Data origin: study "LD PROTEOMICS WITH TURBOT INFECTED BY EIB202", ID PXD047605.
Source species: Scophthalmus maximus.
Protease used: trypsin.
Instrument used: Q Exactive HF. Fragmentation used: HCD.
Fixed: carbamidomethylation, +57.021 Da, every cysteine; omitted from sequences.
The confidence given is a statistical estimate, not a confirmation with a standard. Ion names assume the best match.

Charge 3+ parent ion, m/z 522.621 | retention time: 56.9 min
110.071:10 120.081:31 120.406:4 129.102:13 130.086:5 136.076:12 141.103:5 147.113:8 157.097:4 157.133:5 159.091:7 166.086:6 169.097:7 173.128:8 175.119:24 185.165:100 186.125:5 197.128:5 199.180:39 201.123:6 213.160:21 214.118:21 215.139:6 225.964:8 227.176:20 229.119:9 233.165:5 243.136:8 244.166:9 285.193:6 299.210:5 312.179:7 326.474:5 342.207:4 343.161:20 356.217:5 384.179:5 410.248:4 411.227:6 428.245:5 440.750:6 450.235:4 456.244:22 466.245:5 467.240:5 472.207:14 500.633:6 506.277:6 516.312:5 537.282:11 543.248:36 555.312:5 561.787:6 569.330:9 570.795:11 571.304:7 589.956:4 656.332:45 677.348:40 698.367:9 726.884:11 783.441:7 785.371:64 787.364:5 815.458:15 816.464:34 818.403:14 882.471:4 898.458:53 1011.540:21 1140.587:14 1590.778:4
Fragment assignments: y(1) +R at 175.119; y(2) +H at 312.179; y(3) +C at 472.207; y(4) +A at 543.248; y(5) +L at 656.332; y(6) +E at 785.371; y(7) +L at 898.458; y(8) +L at 1011.540; y(8)^2 at 506.277; y(9) +E at 1140.587; y(9)^2 at 570.795; y(12)^2 +GGV at 677.348; y(13)^2 +V at 726.884; b(2) +LV at 213.160; b(6) at 555.312; y(6)-18^2 at 384.179; y(9)-18^2 at 561.787; a(2) at 185.165; internal VG-28 at 129.102; internal VG at 157.097; internal LL-28 at 199.180; internal VE-28 at 201.123; internal VGG at 214.118; internal EL-28 at 215.139; internal LL at 227.176; internal VE at 229.119; internal EL at 243.136; internal GGVE at 343.161; internal ELL at 356.217; immonium H at 110.071
Ranked matches:
#1 LVGGVELLELACHR: 99%
Calculated monoisotopic mass: 1564.8395 Da; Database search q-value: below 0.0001; Residues whose order the peaks leave open: G3-V5